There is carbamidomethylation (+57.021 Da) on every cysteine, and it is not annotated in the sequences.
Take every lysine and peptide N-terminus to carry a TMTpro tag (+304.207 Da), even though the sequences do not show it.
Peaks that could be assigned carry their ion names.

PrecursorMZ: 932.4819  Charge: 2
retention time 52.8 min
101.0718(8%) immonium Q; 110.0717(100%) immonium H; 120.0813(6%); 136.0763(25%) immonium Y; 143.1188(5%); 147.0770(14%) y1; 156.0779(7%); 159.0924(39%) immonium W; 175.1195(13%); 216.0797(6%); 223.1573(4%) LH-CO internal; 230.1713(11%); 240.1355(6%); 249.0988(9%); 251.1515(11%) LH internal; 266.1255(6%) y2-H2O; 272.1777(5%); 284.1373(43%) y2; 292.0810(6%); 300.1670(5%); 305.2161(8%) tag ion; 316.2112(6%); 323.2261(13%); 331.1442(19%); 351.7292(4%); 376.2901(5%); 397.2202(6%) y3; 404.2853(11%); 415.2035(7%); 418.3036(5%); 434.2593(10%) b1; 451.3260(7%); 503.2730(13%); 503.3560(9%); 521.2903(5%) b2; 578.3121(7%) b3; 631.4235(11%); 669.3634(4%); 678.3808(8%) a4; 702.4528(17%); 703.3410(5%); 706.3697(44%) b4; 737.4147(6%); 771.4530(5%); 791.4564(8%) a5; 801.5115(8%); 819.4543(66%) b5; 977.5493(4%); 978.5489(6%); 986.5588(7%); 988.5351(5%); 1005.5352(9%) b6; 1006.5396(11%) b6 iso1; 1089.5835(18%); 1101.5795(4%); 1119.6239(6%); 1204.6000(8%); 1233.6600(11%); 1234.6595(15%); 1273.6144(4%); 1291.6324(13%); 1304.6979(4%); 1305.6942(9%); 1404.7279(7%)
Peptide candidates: {"ESGQLWLDAYLHQ": "99%"}
Formula: C79[13C]7H127N19[15N]2O25; Theoretical neutral mass: 1862.9488 Da; Explained intensity: 55%; Backbone bonds with an ion: 9 of 12; Observed mass: 1862.949 Da

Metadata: The sample originates from Mus musculus. Experimental condition: material: medial prefrontal cortex. Proteins were subjected to digestion with trypsin. MS/MS acquired on Orbitrap Fusion Lumos.